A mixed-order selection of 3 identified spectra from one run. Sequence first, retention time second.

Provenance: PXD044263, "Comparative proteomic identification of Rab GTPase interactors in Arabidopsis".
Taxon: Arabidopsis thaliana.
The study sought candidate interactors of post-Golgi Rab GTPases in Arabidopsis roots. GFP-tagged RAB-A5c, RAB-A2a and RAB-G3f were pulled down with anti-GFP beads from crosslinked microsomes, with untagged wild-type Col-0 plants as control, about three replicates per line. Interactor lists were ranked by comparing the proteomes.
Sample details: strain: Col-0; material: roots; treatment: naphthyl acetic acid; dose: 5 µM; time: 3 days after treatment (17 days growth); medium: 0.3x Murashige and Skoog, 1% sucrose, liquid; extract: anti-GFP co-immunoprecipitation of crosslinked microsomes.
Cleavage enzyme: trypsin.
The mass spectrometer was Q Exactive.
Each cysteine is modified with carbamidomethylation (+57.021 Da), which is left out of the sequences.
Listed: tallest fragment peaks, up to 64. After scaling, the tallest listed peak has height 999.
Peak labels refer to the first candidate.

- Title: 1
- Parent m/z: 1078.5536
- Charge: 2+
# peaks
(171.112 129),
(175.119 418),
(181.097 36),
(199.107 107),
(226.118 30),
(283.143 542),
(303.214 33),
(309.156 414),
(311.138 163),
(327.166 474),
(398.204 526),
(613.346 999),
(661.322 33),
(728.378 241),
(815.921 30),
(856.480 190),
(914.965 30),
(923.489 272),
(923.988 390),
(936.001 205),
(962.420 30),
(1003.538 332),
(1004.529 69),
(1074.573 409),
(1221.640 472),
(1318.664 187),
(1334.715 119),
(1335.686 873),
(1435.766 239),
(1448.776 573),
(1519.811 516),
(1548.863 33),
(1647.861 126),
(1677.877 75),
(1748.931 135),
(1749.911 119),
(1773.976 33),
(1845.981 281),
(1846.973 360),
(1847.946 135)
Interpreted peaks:
y1 175.12
y2 303.21
y4 613.35
y5 728.38
y6 856.48
y7 1003.54
y8 1074.57
y9 1221.64
y10 1335.69
y11 1448.78
y12 1519.81
y13 1647.86
y14 1748.93
y15 1845.98
y15^2 923.49
b2 311.14
y10-NH3 1318.66
y13-NH3^2 815.92
y15-NH3^2 914.97
a2 283.14
int PT-CO 171.11
int PT-H2O 181.10
int PT 199.11
int PTQ-H2O 309.16
int PTQ 327.17
int PTQA 398.20
y15^2+i 923.99
y15+i 1846.97
Peptide: YFPTQALNFAFKDYFKR [99%]
Retention time: 78.9 min

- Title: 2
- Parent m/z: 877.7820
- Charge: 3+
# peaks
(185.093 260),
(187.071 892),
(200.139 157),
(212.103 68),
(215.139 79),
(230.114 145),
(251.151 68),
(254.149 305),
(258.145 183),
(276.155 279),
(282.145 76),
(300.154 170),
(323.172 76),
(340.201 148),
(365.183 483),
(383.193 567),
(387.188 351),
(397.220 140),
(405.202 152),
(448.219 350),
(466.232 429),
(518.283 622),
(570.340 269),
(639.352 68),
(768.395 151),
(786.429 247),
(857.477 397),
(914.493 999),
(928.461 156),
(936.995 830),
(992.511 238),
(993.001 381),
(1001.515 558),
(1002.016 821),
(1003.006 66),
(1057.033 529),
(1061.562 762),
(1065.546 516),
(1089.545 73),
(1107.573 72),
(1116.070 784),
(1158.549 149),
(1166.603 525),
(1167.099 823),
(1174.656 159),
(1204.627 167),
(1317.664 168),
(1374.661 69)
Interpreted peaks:
y2 276.16
y3 405.20
y4 518.28
y7 857.48
y8 914.49
y9 1061.56
y10 1174.66
y16^2 937.00
y17^2 1001.52
y18^2 1065.55
y19^2 1116.07
y20^2 1166.60
b2 187.07
b3 300.15
y2-H2O 258.15
y3-H2O 387.19
y17-H2O^2 992.51
y17-NH3^2 993.00
y18-NH3^2 1057.03
b3-H2O 282.15
b4-H2O 383.19
int PN 212.10
int LT 215.14
int TQ 230.11
int PNK 340.20
int GPNK 397.22
y17^2+i 1002.02
y20^2+i 1167.10
Peptide: EGLTTQEGEDRIQIFGPNKLEEK [99%]
Retention time: 57.4 min

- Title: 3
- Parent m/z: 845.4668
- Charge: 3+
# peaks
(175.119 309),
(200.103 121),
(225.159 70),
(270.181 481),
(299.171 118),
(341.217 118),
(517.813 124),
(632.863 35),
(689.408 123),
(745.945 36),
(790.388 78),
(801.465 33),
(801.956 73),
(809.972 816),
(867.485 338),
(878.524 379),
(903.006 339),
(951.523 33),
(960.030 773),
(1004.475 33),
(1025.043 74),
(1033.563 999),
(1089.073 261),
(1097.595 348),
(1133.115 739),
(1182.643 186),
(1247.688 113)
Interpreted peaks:
y1 175.12
y8 878.52
y9^2 517.81
y11^2 632.86
y12^2 689.41
y13^2 745.95
y14^2 809.97
y15^2 867.49
y16^2 903.01
y17^2 960.03
y18^2 1033.56
y19^2 1097.60
y20^2 1133.12
y21^2 1182.64
b3 270.18
b4 341.22
y11-NH3 1247.69
y14-NH3^2 801.47
y17-NH3^2 951.52
y18-NH3^2 1025.04
y19-NH3^2 1089.07
int AQ 200.10
int VAQ 299.17
Peptide: AVVAQFNADQLLTERPHVSALVR [99%]
Retention time: 69.2 min